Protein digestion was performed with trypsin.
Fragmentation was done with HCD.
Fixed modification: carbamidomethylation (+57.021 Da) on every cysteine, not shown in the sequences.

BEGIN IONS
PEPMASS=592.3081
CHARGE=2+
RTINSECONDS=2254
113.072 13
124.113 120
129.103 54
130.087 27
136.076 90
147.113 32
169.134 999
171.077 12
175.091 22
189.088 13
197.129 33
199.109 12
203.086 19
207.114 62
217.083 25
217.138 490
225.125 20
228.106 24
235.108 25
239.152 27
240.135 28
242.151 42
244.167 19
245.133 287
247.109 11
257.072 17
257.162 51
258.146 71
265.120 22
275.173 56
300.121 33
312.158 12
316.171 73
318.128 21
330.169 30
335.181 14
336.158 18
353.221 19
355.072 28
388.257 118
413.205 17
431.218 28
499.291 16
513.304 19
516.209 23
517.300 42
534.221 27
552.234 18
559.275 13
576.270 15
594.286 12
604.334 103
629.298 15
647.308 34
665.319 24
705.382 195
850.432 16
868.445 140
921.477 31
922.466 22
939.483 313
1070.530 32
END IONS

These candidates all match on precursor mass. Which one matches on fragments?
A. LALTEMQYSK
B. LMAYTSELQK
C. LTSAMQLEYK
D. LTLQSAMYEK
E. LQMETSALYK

Pick B, LMAYTSELQK. Count the b and y ions that match: 2 for A, 11 for B, 2 for C, 2 for D and 3 for E.

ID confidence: 0.99
Peak assignments:
147.11	y1 +K
275.17	y2 +Q
388.26	y3 +L
517.30	y4 +E
604.33	y5 +S
705.38	y6 +T
868.45	y7 +Y
939.48	y8 +A
1070.53	y9 +M
245.13	b2 +LM
316.17	b3 +A
129.10	y1-H2O
130.09	y1-NH3
257.16	y2-H2O
258.15	y2-NH3
499.29	y4-H2O
850.43	y7-H2O
921.48	y8-H2O
217.14	a2
171.08	int. TS-H2O
175.09	int. MA-CO
189.09	int. TS
203.09	int. MA
207.11	int. AY-CO
217.08	int. SE
235.11	int. AY
242.15	int. LQ
247.11	int. YT-H2O
265.12	int. YT
312.16	int. SEL-H2O
330.17	int. SEL
336.16	int. AYT
431.22	int. TSEL
136.08	imm. Y